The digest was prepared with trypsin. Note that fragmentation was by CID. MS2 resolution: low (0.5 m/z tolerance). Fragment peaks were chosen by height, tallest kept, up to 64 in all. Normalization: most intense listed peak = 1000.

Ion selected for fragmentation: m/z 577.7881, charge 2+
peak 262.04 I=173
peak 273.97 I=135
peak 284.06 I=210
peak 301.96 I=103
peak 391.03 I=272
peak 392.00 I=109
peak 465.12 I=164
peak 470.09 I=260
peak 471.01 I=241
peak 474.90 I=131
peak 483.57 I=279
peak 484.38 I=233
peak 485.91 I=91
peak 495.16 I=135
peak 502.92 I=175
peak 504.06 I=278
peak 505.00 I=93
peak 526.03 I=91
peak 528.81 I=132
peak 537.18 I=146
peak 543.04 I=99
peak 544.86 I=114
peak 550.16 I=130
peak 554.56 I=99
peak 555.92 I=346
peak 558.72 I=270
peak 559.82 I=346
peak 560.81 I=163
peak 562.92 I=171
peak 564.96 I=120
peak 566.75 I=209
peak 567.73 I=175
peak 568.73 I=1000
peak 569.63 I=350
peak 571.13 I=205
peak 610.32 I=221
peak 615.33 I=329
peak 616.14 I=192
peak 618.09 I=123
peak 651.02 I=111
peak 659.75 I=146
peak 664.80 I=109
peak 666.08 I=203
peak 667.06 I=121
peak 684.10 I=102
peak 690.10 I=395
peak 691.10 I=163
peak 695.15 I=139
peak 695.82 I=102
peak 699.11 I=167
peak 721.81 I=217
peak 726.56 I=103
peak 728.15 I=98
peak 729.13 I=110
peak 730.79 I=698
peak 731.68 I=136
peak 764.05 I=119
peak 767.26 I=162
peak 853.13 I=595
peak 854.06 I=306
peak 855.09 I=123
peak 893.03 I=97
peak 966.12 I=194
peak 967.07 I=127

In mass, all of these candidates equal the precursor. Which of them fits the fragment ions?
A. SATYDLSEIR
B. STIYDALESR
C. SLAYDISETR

B, i.e. STIYDALESR.

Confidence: 98%
Annotation: y2+ at 262.04 | a3+ at 273.97 | b3+ at 301.96 | y3+ at 391.03 | b4+ at 465.12 | y8++ at 483.57 | y4+ at 504.06 | y4+ isotope at 505.00 | prec-H2O++ at 568.73 | b6+ at 651.02 | y6+ at 690.10 | y6+ isotope at 691.10 | y7+ at 853.13 | y7+ isotope at 854.06